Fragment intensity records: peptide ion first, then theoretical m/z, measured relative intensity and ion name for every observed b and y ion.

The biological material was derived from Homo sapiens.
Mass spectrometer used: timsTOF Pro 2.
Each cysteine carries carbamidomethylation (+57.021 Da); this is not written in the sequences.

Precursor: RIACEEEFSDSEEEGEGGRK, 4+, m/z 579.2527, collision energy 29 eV
630.303   100.0 <b5>
759.345   91.6 <b6>
713.808   88.7 <y13++>
640.273   82.3 <y12++>
539.244   76.4 <y10++>
596.757   74.4 <y11++>
417.257   70.5 <y4>
315.655   66.0 <b5++>
732.363   62.5 <y7>
270.192   52.7 <b2>
431.207   52.2 <y8++>
888.388   48.8 <b7>
341.230   43.8 <b3>
546.299   40.4 <y5>
501.260   39.4 <b4>
1035.456   36.0 <b8>
778.329   34.0 <y14++>
861.406   33.5 <y8>
842.850   31.5 <y15++>
1279.540   31.5 <y12>
603.321   28.1 <y6>
990.449   28.1 <y9>
1192.508   27.6 <y11>
1077.481   20.2 <y10>

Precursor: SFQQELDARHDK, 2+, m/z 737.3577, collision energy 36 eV
741.364   100.0 <y6>
555.300   91.8 <y4>
1212.576   87.8 <b10>
626.337   79.7 <y5>
262.140   72.4 <y2>
1075.517   56.9 <b9>
491.225   52.8 <b4>
854.448   52.1 <y7>
983.490   42.3 <y8>
399.199   41.5 <y3>
1327.603   38.2 <b11>
919.416   15.4 <b8>

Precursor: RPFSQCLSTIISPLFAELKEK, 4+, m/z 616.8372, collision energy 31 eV
694.413   100.0 <y12++>
776.351   83.5 <b6>
581.329   76.0 <y10++>
388.679   73.0 <b6++>
889.435   62.5 <b7>
401.230   60.5 <b3>
488.737   58.5 <b8++>
595.803   57.5 <b10++>
925.011   57.0 <y16++>
445.221   56.5 <b7++>
517.334   50.5 <y4>
488.262   50.0 <b4>
1274.735   48.5 <y11>
788.453   47.5 <y14++>
537.813   45.5 <y9++>
637.871   44.5 <y11++>
864.483   43.5 <y7>
744.387   42.5 <b13++>
1161.651   37.5 <y10>
616.320   35.5 <b5>
717.414   34.0 <y6>
646.377   33.5 <y5>
977.567   31.0 <y8>
844.995   28.0 <y15++>
744.937   26.0 <y13++>
1077.515   25.5 <b9>
1074.619   4.5 <y9>

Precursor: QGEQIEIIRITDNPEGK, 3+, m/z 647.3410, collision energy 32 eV
692.875   100.0 <y12++>
571.812   96.1 <y10++>
749.417   60.8 <y13++>
628.354   51.6 <y11++>
906.479   42.5 <y16++>
868.944   31.2 <b15++>
659.299   28.3 <y6>
877.968   27.6 <y15++>
515.270   27.3 <y9++>
804.423   27.1 <b14++>
315.130   26.3 <b3>
813.446   26.3 <y14++>
641.362   23.2 <b11++>
430.230   22.9 <y4>
544.273   22.9 <y5>
873.431   18.6 <y8>
911.483   18.3 <b8>
685.315   18.0 <b6>
556.273   16.2 <b5>
755.897   15.5 <b13++>
443.188   14.4 <b4>
1142.616   14.2 <y10>
760.347   13.4 <y7>
1255.700   13.1 <y11>
1029.532   9.0 <y9>